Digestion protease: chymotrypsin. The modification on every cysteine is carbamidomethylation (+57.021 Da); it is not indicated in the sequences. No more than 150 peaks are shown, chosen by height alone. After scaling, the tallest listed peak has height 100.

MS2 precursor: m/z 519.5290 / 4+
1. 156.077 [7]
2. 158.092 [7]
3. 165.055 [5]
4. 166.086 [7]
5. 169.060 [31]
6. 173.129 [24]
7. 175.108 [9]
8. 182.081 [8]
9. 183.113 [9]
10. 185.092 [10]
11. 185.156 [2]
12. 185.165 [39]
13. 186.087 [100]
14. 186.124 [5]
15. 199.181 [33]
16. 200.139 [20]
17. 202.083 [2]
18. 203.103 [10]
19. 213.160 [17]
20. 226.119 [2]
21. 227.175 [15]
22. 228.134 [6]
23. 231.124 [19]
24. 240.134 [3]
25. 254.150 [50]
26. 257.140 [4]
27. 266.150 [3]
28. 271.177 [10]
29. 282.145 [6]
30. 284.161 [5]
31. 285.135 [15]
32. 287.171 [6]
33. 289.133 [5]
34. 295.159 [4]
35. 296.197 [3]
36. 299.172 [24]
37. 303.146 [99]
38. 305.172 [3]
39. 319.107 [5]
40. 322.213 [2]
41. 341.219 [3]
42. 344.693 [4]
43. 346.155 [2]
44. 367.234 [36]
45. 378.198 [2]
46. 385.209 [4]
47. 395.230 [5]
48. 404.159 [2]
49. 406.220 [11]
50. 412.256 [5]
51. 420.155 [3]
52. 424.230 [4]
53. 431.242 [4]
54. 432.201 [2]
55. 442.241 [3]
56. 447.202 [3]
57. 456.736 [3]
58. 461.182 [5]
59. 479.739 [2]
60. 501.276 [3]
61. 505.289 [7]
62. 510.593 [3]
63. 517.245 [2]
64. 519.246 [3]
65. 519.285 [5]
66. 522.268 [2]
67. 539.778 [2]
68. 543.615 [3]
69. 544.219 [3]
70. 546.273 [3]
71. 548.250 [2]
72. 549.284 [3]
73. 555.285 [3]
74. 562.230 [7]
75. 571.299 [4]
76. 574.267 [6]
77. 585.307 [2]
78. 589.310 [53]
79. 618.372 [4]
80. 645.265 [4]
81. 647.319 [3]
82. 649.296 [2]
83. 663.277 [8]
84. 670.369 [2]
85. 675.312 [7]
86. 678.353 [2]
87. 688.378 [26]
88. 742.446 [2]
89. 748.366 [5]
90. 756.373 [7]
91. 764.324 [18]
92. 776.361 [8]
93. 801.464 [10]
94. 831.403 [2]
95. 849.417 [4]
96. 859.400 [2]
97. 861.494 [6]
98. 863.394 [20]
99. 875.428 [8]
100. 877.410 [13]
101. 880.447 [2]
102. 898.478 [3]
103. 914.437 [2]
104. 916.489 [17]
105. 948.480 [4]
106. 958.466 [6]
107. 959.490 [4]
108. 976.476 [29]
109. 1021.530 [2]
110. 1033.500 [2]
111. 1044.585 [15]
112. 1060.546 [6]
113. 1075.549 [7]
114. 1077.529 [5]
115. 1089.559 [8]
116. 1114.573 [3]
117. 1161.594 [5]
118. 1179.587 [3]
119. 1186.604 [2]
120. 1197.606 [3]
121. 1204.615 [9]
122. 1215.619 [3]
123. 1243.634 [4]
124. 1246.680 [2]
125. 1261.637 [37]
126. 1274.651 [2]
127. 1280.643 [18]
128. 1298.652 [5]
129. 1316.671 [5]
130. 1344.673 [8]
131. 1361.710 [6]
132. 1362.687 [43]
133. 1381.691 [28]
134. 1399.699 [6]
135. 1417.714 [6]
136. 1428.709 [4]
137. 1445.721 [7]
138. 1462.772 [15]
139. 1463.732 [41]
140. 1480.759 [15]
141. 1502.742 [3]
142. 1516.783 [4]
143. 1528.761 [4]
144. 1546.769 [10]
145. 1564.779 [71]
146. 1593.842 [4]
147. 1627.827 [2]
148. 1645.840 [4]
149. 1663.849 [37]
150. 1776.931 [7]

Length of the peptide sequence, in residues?
19 residues long.

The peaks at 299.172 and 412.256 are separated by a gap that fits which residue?
Difference 113.084, in line with leucine or isoleucine (L/I) (residue mass 113.084).

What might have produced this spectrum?
ANIIVTTTGCKDIVTGKHF
Match confidence: 0.99

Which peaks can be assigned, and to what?
186.087 (b2) | 303.146 (y2) | 1564.779 (y14) | 589.310 (y5) | 1362.687 (y12) | 1463.732 (y13) | 185.165 (int. IV-CO) | 1663.849 (y15) | 1261.637 (y11) | 199.181 (int. II-CO) | 169.060 (b2-NH3) | 688.378 (y6) | 299.172 (b3) | 200.139 (int. NI-CO) | 213.160 (int. IV) | 916.489 (y8) | 1044.585 (y9) | 227.175 (int. II) | 285.135 (y2-H2O) | 1546.769 (y14-H2O) | 801.464 (y7) | 185.092 (int. TT-H2O) | 271.177 (a3) | 203.103 (int. TT) | 1204.615 (y10) | 175.108 (int. TT-CO) | 1344.673 (y12-H2O) | 158.092 (a2) | 166.086 (y1) | 1445.721 (y13-H2O) | 1776.931 (y16) | 287.171 (int. TGK) | 282.145 (b3-NH3) | 228.134 (int. NI) | 461.182 (int. GCKD) | 319.107 (int. TGC) | 289.133 (int. CK) | 186.124 (int. GK) | 395.230 (b4-NH3) | 412.256 (b4) | 1645.840 (y15-H2O) | 424.230 (int. TGKH) | 431.242 (y3) | 295.159 (y5++) | 571.299 (y5-H2O) | 344.693 (y6++) | 1243.634 (y11-H2O) | 555.285 (y15+++) | 341.219 (int. NII) | 420.155 (int. TTGC) | 447.202 (int. TGCK) | 898.478 (y8-H2O) | 1274.651 (b12) | 1186.604 (y10-H2O) | 670.369 (y6-H2O) | 346.155 (int. GCK) | 517.245 (int. CKDI) | 522.268 (y14+++) | 1627.827 (b16-NH3) | 404.159 (int. CKD)

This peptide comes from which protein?
Adenosylhomocysteinase (ahcy-1, P27604), residues 271 to 289.